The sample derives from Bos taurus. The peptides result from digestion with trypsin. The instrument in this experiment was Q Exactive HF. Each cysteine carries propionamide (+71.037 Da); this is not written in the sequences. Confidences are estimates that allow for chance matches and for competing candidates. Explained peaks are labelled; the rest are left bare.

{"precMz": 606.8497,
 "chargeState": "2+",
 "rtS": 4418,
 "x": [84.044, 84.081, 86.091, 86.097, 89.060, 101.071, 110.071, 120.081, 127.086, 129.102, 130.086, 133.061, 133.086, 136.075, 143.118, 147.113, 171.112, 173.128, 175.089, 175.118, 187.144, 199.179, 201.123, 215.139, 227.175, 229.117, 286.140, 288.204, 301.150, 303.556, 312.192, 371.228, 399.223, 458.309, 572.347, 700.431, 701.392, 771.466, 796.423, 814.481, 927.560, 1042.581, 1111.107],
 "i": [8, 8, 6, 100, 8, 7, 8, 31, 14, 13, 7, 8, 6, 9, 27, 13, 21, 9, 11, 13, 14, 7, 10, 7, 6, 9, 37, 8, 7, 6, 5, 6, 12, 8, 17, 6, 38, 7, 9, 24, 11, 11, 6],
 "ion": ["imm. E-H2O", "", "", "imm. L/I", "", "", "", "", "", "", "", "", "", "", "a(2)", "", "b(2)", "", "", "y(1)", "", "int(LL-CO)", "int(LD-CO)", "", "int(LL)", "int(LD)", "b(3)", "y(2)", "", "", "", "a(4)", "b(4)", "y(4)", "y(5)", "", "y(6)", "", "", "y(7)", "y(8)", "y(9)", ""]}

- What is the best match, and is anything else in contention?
  GLDLLENGLLR
Estimated confidence: very strong

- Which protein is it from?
  Glomulin, FKBP associated protein (GLMN, E1BA27), residues 336 to 346.

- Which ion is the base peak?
  For m/z 86.097, the assignment is imm. L/I: the immonium ion of leucine or isoleucine.

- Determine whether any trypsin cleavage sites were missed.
  No.